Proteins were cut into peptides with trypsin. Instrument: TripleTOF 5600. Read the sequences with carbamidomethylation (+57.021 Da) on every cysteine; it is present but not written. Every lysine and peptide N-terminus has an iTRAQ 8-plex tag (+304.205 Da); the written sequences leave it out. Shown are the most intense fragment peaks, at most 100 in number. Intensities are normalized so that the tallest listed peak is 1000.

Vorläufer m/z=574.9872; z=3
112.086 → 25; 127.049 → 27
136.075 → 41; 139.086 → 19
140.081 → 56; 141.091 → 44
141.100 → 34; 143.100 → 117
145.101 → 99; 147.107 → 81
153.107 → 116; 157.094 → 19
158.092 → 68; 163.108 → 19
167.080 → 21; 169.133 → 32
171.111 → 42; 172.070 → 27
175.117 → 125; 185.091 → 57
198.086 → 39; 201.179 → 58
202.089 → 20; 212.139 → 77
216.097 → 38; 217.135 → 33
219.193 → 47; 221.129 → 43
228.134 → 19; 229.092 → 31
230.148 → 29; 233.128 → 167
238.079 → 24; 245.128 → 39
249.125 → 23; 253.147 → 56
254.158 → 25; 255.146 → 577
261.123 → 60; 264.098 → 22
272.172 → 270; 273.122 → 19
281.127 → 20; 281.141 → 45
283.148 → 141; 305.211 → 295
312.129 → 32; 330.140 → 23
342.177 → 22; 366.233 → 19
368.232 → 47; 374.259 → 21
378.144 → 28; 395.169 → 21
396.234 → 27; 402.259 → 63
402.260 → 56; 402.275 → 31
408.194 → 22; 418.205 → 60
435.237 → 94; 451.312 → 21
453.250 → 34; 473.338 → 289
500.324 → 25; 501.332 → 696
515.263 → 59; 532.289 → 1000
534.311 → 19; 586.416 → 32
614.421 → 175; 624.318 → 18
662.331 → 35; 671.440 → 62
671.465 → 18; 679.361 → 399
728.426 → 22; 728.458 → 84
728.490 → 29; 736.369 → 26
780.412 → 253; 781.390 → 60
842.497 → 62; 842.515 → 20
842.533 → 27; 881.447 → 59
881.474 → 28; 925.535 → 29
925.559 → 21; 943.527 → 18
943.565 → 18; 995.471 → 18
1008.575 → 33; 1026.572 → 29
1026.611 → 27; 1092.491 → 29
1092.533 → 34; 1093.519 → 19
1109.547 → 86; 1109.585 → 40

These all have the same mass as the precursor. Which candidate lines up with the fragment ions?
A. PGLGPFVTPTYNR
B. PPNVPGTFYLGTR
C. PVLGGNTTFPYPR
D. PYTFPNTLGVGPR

C = PVLGGNTTFPYPR. Totals of matched b and y ions: 2 for A, 2 for B, 15 for C and 3 for D.

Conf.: secure
Peak labels:
| m/z | ion |
|---|---|
| 112.086 | immonium R-NH3 |
| 136.075 | immonium Y |
| 158.092 | y1-NH3 |
| 171.111 | LG internal |
| 172.070 | GN internal |
| 175.117 | y1 |
| 198.086 | NT-H2O internal |
| 216.097 | NT internal |
| 217.135 | FP-CO internal |
| 221.129 | TF-CO internal |
| 228.134 | LGG internal |
| 229.092 | GGN internal |
| 233.128 | PY-CO internal |
| 245.128 | FP internal |
| 249.125 | TF internal |
| 255.146 | y2-NH3 |
| 261.123 | PY internal |
| 272.172 | y2 |
| 273.122 | GNT internal |
| 305.211 | intact tag |
| 330.140 | GGNT internal |
| 342.177 | LGGN internal |
| 402.260 | b1 |
| 408.194 | FPY internal |
| 418.205 | y3-NH3 |
| 435.237 | y3 |
| 473.338 | a2 |
| 501.332 | b2 |
| 515.263 | y4-NH3 |
| 532.289 | y4 |
| 586.416 | a3 |
| 614.421 | b3 |
| 662.331 | y5-NH3 |
| 671.440 | b4 |
| 679.361 | y5 |
| 728.458 | b5 |
| 780.412 | y6 |
| 842.497 | b6 |
| 881.447 | y7 |
| 925.535 | b7-H2O |
| 943.565 | b7 |
| 1026.572 | b8-H2O |
| 1092.491 | y10-NH3 |
| 1109.547 | y10 |